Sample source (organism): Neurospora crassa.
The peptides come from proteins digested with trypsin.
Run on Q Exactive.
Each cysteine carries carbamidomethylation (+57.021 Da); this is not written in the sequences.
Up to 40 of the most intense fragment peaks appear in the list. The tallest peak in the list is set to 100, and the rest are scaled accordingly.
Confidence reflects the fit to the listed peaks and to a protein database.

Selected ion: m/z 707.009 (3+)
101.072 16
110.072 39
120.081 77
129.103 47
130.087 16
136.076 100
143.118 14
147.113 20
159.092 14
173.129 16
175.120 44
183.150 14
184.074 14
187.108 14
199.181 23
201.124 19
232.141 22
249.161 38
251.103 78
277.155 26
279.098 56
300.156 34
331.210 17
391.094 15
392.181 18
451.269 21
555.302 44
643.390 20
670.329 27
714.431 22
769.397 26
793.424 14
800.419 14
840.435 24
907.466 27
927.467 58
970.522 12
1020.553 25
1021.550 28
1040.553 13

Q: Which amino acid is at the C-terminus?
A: Arginine (R)

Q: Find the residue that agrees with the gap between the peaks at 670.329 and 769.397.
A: The match is valine (V): gap 99.068, residue mass 99.068.

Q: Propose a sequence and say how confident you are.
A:
* ADIYLLDDCLSAVDSHVGR (confident)

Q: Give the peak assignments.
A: 175.120 -> y1 +R; 232.141 -> y2 +G; 331.210 -> y3 +V; 555.302 -> y5 +SH; 670.329 -> y6 +D; 769.397 -> y7 +V; 840.435 -> y8 +A; 927.467 -> y9 +S; 1040.553 -> y10 +L; 300.156 -> b3 +ADI; 391.094 -> internal DDC; 392.181 -> internal DIY; 110.072 -> immonium H; 136.076 -> immonium Y

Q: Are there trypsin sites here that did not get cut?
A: Count: 0.